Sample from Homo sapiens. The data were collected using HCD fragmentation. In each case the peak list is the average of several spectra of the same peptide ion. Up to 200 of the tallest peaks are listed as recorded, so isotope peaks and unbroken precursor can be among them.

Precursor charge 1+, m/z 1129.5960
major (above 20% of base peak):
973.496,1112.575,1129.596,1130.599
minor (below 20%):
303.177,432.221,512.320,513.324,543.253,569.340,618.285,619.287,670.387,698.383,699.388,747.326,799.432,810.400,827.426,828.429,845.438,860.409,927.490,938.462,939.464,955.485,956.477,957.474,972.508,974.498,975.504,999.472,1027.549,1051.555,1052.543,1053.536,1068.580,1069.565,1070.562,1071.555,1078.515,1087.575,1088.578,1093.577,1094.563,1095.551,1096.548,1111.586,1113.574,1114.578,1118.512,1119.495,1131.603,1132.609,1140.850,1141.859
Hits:
1. RLLEGEEQR 0.99
Molecular formula: C46H80N16O17
Bonds covered: 8 of 8
Stretches of unproven order: none
Ions assigned:
1129.596: precursor
1130.599: precursor 13C
973.496: y(8)
1112.575: precursor-NH3
974.498: y(8) 13C
1113.574: precursor-NH3 13C
1111.586: precursor-H2O
1131.603: precursor 13C2
955.485: b(8)
618.285: y(5)
956.477: b(8) 13C
827.426: b(7)
698.383: b(6)
975.504: y(8) 13C2
1114.578: precursor-NH3 13C2
512.320: b(4)
828.429: b(7) 13C
619.287: y(5) 13C
957.474: b(8) 13C2
699.388: b(6) 13C
860.409: y(7)
1132.609: precursor 13C3
799.432: a(7)
938.462: b(8)-NH3
927.490: a(8)
432.221: y(3)
543.253: y(4)-H2O
747.326: y(6)
810.400: b(7)-NH3
303.177: y(2)
513.324: b(4) 13C
569.340: b(5)
670.387: a(6)
939.464: b(8)-NH3 13C